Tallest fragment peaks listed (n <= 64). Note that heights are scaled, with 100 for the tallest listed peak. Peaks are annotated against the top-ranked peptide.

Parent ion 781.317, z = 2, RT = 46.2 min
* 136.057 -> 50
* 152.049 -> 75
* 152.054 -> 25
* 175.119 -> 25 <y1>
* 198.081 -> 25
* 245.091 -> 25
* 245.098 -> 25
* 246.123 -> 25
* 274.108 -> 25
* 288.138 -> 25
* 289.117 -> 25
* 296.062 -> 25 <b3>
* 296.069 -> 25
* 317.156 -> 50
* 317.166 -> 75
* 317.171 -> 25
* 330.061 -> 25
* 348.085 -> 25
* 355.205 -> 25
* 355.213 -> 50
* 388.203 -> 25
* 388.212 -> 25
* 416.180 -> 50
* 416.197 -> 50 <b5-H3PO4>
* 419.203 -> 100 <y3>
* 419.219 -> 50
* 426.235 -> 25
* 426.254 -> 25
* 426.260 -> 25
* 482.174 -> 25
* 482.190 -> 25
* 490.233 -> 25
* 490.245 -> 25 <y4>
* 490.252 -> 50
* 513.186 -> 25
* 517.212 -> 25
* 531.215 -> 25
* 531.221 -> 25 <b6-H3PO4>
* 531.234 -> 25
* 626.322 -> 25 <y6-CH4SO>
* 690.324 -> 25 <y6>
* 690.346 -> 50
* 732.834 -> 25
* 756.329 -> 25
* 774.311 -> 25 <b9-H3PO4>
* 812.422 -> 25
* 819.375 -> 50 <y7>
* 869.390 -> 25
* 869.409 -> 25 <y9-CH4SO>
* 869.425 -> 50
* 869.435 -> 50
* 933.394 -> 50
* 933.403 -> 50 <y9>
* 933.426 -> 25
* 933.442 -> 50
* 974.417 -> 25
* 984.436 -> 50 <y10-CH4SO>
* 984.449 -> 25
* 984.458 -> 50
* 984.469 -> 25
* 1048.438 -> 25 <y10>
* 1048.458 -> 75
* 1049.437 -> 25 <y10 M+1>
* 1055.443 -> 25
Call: AGS(+79.97)FADGGEAEAPM(+15.99)R
Confidence: almost certain, 99%
Calculated monoisotopic mass: 1560.5916 Da | Explained intensity: 25% | Protein match: non-specific serine/threonine protein kinase (CHLRE_01g040200v5, A0A2K3E7B5) | Species: Chlamydomonas reinhardtii | Observed mass: 1560.619 Da

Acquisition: The sample was obtained from Chlamydomonas reinhardtii. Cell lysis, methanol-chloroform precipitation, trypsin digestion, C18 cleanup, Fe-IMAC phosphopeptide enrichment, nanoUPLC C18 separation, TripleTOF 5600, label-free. enzyme=trypsin. These spectra were measured on TripleTOF 5600.